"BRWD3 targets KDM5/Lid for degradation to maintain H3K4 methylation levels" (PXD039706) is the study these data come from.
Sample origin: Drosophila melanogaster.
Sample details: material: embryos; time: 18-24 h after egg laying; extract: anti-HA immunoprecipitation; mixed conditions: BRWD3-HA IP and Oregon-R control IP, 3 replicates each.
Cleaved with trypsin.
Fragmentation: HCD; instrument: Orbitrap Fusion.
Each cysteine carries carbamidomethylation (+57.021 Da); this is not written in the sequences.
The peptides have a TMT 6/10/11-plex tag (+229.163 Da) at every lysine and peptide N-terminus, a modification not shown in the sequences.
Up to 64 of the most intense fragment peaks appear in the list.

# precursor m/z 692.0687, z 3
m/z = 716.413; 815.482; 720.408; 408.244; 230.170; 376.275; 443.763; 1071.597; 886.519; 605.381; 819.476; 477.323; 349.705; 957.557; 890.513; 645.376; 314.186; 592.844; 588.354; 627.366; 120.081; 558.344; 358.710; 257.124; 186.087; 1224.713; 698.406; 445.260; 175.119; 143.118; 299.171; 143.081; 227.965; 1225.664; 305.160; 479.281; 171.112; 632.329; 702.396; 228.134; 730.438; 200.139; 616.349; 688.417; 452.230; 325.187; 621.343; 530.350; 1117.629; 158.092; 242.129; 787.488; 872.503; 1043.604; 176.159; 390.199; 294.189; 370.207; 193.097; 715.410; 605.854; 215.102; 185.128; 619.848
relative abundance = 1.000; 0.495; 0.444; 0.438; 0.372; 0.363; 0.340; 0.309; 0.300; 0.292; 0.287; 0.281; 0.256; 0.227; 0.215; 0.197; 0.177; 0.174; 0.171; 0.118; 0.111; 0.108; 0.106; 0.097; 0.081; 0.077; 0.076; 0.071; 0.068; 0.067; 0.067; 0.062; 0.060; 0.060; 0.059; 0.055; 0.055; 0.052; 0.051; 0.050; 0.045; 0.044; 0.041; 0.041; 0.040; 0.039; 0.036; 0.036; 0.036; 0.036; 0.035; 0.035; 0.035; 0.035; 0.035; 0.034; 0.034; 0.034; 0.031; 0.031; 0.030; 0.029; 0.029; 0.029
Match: TNLSAVAANLAVDQTK [0.99]
Modifications: only the fixed ones; Explained intensity: 71%; Protein: Signal recognition particle subunit SRP72 (Srp72, Q5BHY9); Position in protein: 148-163; Organism: Drosophila melanogaster; Observed mass: 2073.184 Da; Order not fixed by the main ion series: T1-N2
Identified fragments: 143.081 is AA internal | 143.118 is AV-CO internal | 158.092 is AN-CO internal | 171.112 is AV internal | 185.128 is LA internal | 186.087 is AN internal | 200.139 is NL-CO internal | 215.102 is VD internal | 228.134 is NL internal | 230.170 is tag ion | 257.124 is AAN internal | 294.189 is y(3)-H2O++ | 299.171 is ANL internal | 370.207 is AANL internal | 376.275 is y(1) | 445.260 is b(2) | 477.323 is y(2) | 530.350 is a(3) | 558.344 is b(3) | 588.354 is y(3)-NH3 | 605.381 is y(3) | 627.366 is b(4)-H2O | 645.376 is b(4) | 688.417 is a(5) | 698.406 is b(5)-H2O | 702.396 is y(4)-H2O | 715.410 is y(12)++ | 716.413 is b(5) | 720.408 is y(4) | 787.488 is a(6) | 815.482 is b(6) | 819.476 is y(5) | 886.519 is b(7) | 890.513 is y(6) | 957.557 is b(8) | 1043.604 is a(9) | 1071.597 is b(9)